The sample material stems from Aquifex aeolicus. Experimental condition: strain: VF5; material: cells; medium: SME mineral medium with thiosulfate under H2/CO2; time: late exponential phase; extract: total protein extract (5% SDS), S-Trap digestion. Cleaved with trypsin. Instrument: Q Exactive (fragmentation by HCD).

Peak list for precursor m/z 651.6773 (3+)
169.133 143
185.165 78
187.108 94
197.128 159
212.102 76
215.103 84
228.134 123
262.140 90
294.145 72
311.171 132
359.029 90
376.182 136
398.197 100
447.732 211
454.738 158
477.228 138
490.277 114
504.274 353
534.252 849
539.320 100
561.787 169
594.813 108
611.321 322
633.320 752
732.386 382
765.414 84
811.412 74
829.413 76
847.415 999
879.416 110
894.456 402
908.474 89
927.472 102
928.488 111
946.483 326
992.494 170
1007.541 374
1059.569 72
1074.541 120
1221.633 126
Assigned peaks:
262.14,y2 +DK
376.18,y4 +GG
477.23,y5 +T
534.25,y6 +G
633.32,y7 +V
732.39,y8 +V
847.42,y9 +D
946.48,y10 +V
1059.57,y11 +L
594.81,y12^2 +E
829.41,y16^2
927.47,y18^2 +PV
197.13,b2 +VP
539.32,b5 +VKD
765.41,b7 +PE
894.46,b8 +E
447.73,b8^2
1007.54,b9 +L
504.27,b9^2
1221.63,b11 +VD
611.32,b11^2
169.13,a2
187.11,VD-28 internal
215.10,VD internal
Peptide call: VPVKDPEELVDVVGTGGDK (firm)
Chemical formula: C85H141N21O31 | Monoisotopic mass: 1952.0102 Da | Precursor mass error: -0.1 ppm | Bond coverage: 14 of 18 | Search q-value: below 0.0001 | Protein's organism: Aquifex aeolicus | Precursor neutral mass: 1952.010 Da